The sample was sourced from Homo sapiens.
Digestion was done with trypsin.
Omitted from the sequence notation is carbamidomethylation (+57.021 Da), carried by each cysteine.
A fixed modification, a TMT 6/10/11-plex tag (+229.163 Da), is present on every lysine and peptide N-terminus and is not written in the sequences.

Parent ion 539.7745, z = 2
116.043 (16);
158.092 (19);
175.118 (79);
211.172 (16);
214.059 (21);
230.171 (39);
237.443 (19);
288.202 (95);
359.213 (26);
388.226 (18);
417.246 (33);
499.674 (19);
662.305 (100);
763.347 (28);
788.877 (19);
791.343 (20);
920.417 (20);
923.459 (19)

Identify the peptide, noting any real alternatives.
EGMDELR, 0.98

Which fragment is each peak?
{"b4": 662.305, "y2": 288.202, "y1": 175.118, "cleaved tag": 230.171, "y3": 417.246, "a5": 763.347, "b1": 359.213, "b5": 791.343, "y1-NH3": 158.092}

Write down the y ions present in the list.
y1, y2 and y3.

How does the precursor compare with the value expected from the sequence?
From the calculated m/z, 539.7737, an error of +1.6 ppm follows.